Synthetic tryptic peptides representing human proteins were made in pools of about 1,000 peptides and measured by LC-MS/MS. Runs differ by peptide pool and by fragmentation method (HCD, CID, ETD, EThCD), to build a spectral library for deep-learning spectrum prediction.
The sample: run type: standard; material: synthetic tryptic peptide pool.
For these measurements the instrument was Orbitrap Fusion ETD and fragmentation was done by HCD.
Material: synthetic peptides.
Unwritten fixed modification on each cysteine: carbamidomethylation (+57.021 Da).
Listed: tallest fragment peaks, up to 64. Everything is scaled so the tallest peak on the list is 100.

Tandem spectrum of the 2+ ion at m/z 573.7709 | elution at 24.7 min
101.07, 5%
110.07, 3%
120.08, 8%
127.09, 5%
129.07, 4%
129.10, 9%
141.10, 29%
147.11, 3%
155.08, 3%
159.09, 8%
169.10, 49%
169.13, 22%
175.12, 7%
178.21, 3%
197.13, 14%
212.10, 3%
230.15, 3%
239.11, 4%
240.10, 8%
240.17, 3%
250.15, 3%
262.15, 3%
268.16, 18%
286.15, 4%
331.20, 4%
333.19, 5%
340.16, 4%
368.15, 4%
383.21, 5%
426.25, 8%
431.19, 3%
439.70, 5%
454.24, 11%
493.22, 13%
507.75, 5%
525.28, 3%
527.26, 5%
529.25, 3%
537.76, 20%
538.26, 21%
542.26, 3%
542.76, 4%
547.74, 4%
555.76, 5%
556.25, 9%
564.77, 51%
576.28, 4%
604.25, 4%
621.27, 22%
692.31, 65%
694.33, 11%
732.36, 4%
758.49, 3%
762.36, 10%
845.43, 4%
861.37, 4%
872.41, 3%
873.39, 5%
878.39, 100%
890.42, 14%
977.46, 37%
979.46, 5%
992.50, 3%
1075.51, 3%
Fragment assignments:
mz,ion
175.12,y1 +R
262.15,y2 +S
333.19,y3 +A
493.22,y4 +C
621.27,y5 +Q
692.31,y6 +A
878.39,y7 +W
439.70,y7^2
977.46,y8 +V
537.76,y9^2 +P
169.10,b2 +AP
268.16,b3 +V
454.24,b4 +W
525.28,b5 +A
604.25,y5-17
861.37,y7-17
431.19,y7-17^2
529.25,y9-17^2
250.15,b3-18
141.10,a2
240.17,a3
426.25,a4
564.77,p-17^2
169.13,internal PV-28
197.13,internal PV
286.15,internal VW
383.21,internal PVW
101.07,imm(Q)
159.09,imm(W)
538.26,y9^2 M+1
Proposed peptides:
1. APVWAQCASR picked at isotope +1	90%
Chemical formula: C49H76N16O14S
Share of listed intensity explained: 76%
Bonds covered: 9 of 9
Observed mass: 1145.527 Da (M+1 peak)
Order not shown by the fragments: none